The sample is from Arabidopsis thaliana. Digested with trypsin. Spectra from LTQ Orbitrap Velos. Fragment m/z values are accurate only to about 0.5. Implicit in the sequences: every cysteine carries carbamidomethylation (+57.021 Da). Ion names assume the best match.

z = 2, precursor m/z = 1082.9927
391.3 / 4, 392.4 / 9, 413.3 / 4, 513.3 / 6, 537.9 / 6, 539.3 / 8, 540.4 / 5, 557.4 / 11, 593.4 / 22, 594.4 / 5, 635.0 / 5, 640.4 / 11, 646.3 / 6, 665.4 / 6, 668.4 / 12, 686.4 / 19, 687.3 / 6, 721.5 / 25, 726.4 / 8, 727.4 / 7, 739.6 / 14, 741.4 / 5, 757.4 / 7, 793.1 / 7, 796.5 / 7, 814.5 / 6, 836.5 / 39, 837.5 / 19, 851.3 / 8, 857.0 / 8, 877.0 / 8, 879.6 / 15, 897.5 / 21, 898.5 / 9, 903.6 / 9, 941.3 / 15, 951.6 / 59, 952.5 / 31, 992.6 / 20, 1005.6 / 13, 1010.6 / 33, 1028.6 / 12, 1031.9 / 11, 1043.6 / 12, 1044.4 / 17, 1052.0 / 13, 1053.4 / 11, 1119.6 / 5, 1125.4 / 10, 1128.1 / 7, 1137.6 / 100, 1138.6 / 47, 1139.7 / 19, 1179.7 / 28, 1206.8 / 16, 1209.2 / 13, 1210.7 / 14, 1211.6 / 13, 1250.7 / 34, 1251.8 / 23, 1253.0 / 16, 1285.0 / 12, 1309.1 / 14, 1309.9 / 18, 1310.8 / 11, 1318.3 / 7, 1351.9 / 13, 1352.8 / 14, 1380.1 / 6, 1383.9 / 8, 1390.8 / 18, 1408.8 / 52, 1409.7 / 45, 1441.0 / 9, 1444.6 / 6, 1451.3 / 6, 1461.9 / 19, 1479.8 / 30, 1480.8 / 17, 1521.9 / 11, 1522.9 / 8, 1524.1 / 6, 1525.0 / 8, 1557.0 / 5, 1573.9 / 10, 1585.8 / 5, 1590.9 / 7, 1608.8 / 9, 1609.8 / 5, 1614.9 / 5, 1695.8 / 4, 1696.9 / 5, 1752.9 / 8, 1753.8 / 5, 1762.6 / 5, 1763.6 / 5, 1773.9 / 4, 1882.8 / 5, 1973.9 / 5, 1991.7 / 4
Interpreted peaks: 593.4 y_5, 721.5 y_7 +GA, 836.5 y_8 +D, 951.6 y_9 +D, 1137.6 y_10 +W, 1250.7 y_11 +L, 1351.9 y_12 +T, 1408.8 y_13 +G, 1479.8 y_14 +A, 1608.8 y_15 +E, 1695.8 y_16 +S, 1752.9 y_17 +G, 877.0 y_17^2, 941.3 y_19^2 +GA, 1005.6 y_20^2 +E, 413.3 b_4, 557.4 b_6 +GS, 686.4 b_7 +E, 757.4 b_8 +A, 814.5 b_9 +G, 1028.6 b_11 +TL, 1444.6 b_14 +WDD, 646.3 y_6-H2O, 1119.6 y_10-H2O, 1390.8 y_13-H2O, 1461.9 y_14-H2O, 1590.9 y_15-H2O, 903.6 y_18-H2O^2, 539.3 b_6-H2O, 668.4 b_7-H2O, 796.5 b_9-H2O, 897.5 b_10-H2O, 1010.6 b_11-H2O, 1973.9 b_20-NH3, 594.4 y_5 isotope, 687.3 b_7 isotope, 837.5 y_8 isotope, 898.5 b_10-H2O isotope, 952.5 y_9 isotope, 1138.6 y_10 isotope, 1251.8 y_11 isotope, 1409.7 y_13 isotope, 1480.8 y_14 isotope, 1609.8 y_15 isotope, 1696.9 y_16 isotope, 1753.8 y_17 isotope
Best match: (ac)-LEGAGSEAGTLWDDGAFDGVR (medium, 75%) or another sequence or form (very low, 25%)